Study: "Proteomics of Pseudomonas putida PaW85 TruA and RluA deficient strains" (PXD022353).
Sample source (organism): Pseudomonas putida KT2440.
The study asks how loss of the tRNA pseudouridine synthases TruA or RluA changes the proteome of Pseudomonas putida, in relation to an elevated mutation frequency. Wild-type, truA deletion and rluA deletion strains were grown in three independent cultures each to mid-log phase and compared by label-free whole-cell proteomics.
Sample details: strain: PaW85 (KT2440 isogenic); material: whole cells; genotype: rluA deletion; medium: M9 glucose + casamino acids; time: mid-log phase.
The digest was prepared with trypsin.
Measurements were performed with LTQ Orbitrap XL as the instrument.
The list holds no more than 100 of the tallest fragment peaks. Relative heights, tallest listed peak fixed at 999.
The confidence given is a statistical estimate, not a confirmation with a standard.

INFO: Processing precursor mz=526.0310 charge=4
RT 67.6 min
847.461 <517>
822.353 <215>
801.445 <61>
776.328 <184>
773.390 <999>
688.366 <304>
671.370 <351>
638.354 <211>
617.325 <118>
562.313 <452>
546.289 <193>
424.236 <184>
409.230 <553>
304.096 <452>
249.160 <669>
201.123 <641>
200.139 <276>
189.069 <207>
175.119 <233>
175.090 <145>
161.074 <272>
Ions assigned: 161.07 = a2; 175.12 = y1; 189.07 = b2; 200.14 = int. AK; 304.10 = b3; 409.23 = y3; 546.29 = y4; 562.31 = y16 3+; 617.33 = y5; 638.35 = y18 3+; 671.37 = y12 2+; 688.37 = y6; 801.45 = y7
Peptide matches:
1) GMDIGSAKPSKEVLAAHPHR 0.95
Mods: none
Precursor error: +2.4 ppm
Matched intensity: 51%
Backbone bonds with an ion: 10 of 19
From protein: tRNA dimethylallyltransferase (miaA, Q88DD2)